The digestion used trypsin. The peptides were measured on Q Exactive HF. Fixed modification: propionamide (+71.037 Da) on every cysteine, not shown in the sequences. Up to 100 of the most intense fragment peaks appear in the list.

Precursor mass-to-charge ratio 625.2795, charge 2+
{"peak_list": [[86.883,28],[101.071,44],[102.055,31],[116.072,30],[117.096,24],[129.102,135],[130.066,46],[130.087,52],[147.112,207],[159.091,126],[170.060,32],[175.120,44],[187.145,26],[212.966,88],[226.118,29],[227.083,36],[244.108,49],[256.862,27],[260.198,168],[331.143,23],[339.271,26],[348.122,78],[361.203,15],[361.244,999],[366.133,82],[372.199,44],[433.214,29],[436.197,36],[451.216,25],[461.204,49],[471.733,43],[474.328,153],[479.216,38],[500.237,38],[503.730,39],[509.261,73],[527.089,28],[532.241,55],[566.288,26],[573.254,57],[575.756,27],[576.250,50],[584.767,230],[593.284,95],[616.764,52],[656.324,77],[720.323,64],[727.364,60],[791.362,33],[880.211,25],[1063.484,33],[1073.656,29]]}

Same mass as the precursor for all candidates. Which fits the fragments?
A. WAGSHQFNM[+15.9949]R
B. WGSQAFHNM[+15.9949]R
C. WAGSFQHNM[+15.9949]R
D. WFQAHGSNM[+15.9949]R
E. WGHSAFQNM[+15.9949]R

B, which is WGSQAFHNM[+15.9949]R.

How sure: 99%
Explained peaks: 101.071 = immonium Q, 159.091 = immonium W, 175.120 = y1, 244.108 = b2, 331.143 = b3, 372.199 = y3-CH4SO, 436.197 = y3, 471.733 = y8-CH4SO^2+, 503.730 = y8^2+, 509.261 = y4-CH4SO, 532.241 = y9^2+, 573.254 = y4, 593.284 = p-CH4SO^2+, 616.764 = p-NH3^2+, 656.324 = y5-CH4SO, 720.323 = y5, 727.364 = y6-CH4SO, 791.362 = y6, 1063.484 = y9